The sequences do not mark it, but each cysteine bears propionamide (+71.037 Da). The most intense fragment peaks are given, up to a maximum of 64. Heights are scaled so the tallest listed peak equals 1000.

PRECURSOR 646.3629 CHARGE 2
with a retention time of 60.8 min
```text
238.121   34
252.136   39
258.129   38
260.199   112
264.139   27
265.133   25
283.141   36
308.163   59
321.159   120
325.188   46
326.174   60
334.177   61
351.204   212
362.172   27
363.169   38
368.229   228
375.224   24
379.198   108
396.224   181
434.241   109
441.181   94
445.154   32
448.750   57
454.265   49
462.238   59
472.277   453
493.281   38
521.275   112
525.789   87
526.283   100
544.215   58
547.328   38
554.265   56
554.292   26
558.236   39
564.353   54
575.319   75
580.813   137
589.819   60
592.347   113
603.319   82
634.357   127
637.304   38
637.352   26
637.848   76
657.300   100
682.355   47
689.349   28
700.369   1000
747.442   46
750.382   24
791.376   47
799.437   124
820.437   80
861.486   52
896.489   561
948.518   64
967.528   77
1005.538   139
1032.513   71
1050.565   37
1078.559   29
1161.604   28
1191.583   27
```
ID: LQT(-h2o)APVPMPDLK
Estimated confidence: very likely, 90%
Mods: dehydration on T3 | Calculated monoisotopic mass: 1290.7006 Da | Backbone bonds with an ion: 10 of 11 | Stretches of unproven order: L11-K12
Fragment annotation: 260.199 y2, 375.224 y3, 472.277 y4, 603.319 y5, 700.369 y6, 799.437 y7, 896.489 y8, 448.750 y8(2+), 967.528 y9, 1050.565 y10, 525.789 y10(2+), 589.819 y11(2+), 325.188 b3, 396.224 b4, 493.281 b5, 592.347 b6, 820.437 b8, 1032.513 b10, 454.265 y4-H2O, 682.355 y6-H2O, 1161.604 y11-NH3, 580.813 y11-H2O(2+), 308.163 b3-NH3, 379.198 b4-NH3, 575.319 b6-NH3, 368.229 a4, 564.353 a6, 637.352 precursor-H2O(2+), 637.848 precursor-NH3(2+), 252.136 internal T(-h2o)AP, 283.141 internal QT(-h2o)A, 326.174 internal PDL, 351.204 internal T(-h2o)APV, 441.181 internal PMPD, 554.265 internal PMPDL, 637.304 internal PVPMPD

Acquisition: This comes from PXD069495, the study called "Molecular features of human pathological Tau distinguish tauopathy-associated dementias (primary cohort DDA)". The material is from Homo sapiens. The sample: material: cerebral cortex; clinical group: chronic traumatic encephalopathy; extract: sarkosyl-insoluble fraction. Enzymatic digestion was performed using trypsin. Measurements were performed with timsTOF Pro as the instrument.